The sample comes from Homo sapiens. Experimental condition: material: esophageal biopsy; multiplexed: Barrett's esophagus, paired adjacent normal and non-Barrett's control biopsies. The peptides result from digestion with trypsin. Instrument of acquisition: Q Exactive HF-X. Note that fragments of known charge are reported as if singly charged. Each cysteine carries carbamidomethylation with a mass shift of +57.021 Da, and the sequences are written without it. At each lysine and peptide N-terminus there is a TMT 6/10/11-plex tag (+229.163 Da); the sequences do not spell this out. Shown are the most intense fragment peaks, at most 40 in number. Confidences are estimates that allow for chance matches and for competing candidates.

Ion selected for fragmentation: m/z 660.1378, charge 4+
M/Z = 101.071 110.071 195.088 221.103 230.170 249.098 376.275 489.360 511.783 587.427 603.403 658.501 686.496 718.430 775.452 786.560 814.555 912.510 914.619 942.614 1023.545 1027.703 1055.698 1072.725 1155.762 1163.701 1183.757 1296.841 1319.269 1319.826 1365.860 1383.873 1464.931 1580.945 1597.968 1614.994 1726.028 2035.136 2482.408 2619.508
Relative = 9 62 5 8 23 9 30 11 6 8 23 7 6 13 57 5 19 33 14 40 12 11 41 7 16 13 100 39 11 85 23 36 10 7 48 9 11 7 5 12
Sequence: KVQQLQISVDQHGDNLK, 99%
Chemical formula: C107[13C]12H200N29[15N]3O34
Monoisotopic mass: 2636.5218 Da
Backbone bonds with an ion: 15 of 16
Protein's organism: Homo sapiens
Neutral mass: 2636.522 Da
Peptide ends: one end was not made by the enzyme
Labelled peaks: {"b6": 1183.757, "Imm-H": 110.071, "y5": 775.452, "b10": 1597.968, "b5": 1055.698, "b4": 942.614, "b7": 1296.841, "b8": 1383.873, "y6": 912.510, "y1": 376.275, "y3": 603.403, "tag ion": 230.170, "b8-H2O": 1365.860, "b3": 814.555, "a6": 1155.762, "a4": 914.619, "y4": 718.430, "y7-NH3": 1023.545, "b11": 1726.028, "y2": 489.360, "a5": 1027.703, "p^2+": 1319.269, "b9-H2O": 1464.931, "Imm-Q": 101.071, "b1": 587.427, "b14": 2035.136, "b10-NH3": 1580.945, "a2": 658.501, "b2": 686.496, "y7-H2O^2+": 511.783, "internal HG": 195.088, "a3": 786.560}